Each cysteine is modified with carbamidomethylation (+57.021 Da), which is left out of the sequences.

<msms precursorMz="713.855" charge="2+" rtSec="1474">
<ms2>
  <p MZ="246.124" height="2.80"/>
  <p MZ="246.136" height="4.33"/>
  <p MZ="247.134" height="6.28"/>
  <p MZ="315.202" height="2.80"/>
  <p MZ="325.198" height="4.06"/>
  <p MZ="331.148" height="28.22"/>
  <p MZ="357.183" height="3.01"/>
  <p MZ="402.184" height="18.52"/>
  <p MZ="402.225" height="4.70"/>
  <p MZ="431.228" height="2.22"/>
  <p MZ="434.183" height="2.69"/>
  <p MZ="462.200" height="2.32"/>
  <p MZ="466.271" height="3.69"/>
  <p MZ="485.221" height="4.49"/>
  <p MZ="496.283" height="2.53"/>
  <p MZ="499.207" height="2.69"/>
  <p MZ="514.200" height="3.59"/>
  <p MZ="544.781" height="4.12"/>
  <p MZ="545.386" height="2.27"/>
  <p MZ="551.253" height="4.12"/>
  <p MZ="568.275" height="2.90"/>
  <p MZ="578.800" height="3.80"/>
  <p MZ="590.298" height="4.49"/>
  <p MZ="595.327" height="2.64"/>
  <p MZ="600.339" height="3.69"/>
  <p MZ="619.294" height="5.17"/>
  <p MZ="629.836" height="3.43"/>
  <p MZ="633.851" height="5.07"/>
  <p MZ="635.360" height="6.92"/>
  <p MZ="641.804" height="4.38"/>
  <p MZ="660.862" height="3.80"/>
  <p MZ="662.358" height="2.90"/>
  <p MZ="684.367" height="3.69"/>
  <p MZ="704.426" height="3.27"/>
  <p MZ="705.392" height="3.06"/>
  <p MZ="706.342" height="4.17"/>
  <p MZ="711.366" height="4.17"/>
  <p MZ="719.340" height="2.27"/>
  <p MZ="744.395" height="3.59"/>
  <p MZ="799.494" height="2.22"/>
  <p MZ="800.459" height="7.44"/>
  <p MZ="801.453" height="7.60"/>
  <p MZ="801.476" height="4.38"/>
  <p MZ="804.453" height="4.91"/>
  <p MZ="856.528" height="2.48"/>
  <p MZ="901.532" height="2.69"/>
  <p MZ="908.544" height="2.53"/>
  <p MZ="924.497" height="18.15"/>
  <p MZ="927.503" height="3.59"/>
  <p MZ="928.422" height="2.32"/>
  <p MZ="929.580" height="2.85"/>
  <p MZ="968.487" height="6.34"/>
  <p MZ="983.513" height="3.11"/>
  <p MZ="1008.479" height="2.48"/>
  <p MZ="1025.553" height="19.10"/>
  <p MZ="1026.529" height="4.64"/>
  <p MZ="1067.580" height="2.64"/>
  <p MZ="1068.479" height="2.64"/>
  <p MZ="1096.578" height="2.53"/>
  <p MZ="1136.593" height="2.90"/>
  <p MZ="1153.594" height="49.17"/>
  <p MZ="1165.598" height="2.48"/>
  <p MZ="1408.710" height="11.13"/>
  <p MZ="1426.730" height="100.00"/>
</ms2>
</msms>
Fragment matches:
595.327 y4
924.497 y7
1025.553 y8
1096.578 y9
1153.594 y10
633.851 y11++
331.148 b3
402.184 b4
1136.593 y10-NH3
485.221 b5-H2O
Peptide candidates:
#1 CIGATTLDEYRK [50%]
#2 CIGATTIDEYRK [50%]
Precursor neutral mass: 1425.695 Da

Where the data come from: This one is from Arabidopsis thaliana. The sample: material: seedlings; time: 10 days; extract: anti-GFP immunoprecipitation. Digestion protease: trypsin. Tandem mass spectra were obtained on timsTOF Pro by means of CID fragmentation.